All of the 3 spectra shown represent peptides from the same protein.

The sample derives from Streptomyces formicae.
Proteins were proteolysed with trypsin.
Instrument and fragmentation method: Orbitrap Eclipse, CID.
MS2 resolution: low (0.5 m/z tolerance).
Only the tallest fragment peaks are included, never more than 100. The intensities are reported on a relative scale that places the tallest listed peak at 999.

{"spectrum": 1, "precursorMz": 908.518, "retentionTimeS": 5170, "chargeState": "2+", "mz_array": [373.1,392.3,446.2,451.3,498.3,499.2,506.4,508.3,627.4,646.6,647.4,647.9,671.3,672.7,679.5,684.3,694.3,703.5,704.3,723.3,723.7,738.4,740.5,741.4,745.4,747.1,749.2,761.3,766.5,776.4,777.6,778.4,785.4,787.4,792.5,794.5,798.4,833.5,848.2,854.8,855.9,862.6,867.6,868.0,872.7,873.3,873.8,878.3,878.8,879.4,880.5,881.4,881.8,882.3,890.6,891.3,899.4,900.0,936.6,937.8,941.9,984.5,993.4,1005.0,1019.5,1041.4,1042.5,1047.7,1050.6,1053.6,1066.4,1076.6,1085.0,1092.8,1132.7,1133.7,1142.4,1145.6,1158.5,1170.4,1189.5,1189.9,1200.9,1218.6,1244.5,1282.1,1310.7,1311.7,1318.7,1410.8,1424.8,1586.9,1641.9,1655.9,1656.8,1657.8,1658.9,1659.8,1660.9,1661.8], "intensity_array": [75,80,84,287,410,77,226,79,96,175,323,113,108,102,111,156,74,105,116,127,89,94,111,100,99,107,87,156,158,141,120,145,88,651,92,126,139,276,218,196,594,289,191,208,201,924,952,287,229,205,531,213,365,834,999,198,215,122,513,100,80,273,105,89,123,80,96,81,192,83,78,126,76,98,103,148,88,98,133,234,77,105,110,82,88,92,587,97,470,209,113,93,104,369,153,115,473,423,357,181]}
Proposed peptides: {"(+304.21)-SNPYNPVLEPLLR": "secure"}
Marked peaks: 1310.7 -> y11 | 880.5 -> b5 | 936.6 -> y8 | 1318.7 -> b9 | 498.3 -> y4 | 506.4 -> b2 | 899.4 -> precursor-H2O^2 | 881.4 -> b5+i | 1050.6 -> y9 | 766.5 -> b4 | 1076.6 -> b7 | 1424.8 -> y12 | 740.5 -> y6 | 1641.9 -> b12 | 1311.7 -> y11+i | 627.4 -> y5 | 738.4 -> a4 | 392.3 -> b1 | 499.2 -> y4+i | 1189.5 -> b8

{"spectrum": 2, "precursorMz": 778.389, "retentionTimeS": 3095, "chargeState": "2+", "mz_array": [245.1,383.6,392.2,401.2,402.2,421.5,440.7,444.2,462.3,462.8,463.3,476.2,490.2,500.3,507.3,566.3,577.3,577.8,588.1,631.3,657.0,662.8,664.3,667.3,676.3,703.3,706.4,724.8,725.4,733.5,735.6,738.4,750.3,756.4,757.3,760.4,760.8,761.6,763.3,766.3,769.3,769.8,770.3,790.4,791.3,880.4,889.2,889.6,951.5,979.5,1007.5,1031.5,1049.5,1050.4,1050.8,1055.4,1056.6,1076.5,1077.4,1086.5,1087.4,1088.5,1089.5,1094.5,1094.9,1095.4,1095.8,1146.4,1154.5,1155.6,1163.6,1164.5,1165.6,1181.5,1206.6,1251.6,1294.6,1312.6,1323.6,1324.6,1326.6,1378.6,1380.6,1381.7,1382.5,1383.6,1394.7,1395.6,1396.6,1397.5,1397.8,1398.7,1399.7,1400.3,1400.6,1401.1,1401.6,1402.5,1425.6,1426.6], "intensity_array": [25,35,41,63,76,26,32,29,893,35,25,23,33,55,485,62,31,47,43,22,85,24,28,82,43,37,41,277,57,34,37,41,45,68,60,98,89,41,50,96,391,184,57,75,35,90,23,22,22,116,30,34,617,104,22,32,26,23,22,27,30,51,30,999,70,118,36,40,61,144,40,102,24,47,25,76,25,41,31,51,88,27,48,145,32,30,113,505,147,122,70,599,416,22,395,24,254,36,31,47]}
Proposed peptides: {"(+304.21)-SDC(+57.02)VNVDSLSR": "secure"}
Marked peaks: 1094.5 -> b7 | 462.3 -> y4 | 1049.5 -> y9 | 507.3 -> b2 | 769.3 -> precursor-H2O^2 | 1381.7 -> b10 | 979.5 -> b6 | 1050.4 -> y9+i | 1164.5 -> y10 | 766.3 -> b4 | 880.4 -> b5 | 667.3 -> b3 | 790.4 -> y7 | 1181.5 -> b8 | 676.3 -> y6 | 738.4 -> a4 | 392.2 -> b1 | 1163.6 -> b8-H2O | 791.3 -> y7+i | 1031.5 -> y9-H2O | 1382.5 -> b10+i | 577.3 -> y5 | 1294.6 -> b9 | 245.1 -> y2-NH3 | 1165.6 -> y10+i | 1076.5 -> b7-H2O | 951.5 -> a6

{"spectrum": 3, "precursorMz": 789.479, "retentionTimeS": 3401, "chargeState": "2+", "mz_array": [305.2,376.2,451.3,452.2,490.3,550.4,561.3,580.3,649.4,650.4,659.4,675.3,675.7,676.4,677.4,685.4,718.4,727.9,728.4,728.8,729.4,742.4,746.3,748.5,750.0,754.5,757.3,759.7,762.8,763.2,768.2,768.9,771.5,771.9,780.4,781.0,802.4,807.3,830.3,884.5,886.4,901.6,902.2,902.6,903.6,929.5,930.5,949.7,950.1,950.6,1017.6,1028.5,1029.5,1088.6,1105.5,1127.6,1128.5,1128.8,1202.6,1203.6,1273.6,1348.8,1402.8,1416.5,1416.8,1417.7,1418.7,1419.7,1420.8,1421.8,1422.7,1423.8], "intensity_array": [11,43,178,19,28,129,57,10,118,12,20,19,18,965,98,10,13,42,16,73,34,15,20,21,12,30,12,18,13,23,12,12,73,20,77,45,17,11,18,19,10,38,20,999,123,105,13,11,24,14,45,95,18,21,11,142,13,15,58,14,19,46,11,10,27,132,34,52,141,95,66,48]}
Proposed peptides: {"(+304.21)-ANADPGVVVK(+304.21)": "secure"}
Marked peaks: 902.6 -> y6 | 676.4 -> b4 | 451.3 -> y1 | 1127.6 -> b9 | 550.4 -> y2 | 903.6 -> y6+i | 649.4 -> y3 | 929.5 -> b7 | 677.4 -> b4+i | 1028.5 -> b8 | 780.4 -> precursor-H2O^2 | 1202.6 -> y9 | 561.3 -> b3 | 1017.6 -> y7 | 376.2 -> b1 | 490.3 -> b2 | 1088.6 -> y8 | 748.5 -> y4 | 659.4 -> b4-NH3 | 452.2 -> y1+i | 1029.5 -> b8+i | 1203.6 -> y9+i | 930.5 -> b7+i | 1128.5 -> b9+i | 650.4 -> y3+i

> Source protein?
GTP pyrophosphokinase (KY5_1297c, A0A291Q486).

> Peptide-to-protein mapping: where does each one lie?
SNPYNPVLEPLLR (100-112), ANADPGVVVK (692-701), SDCVNVDSLSR (737-747).

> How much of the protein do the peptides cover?
Coverage = 34/846 residues = 4%.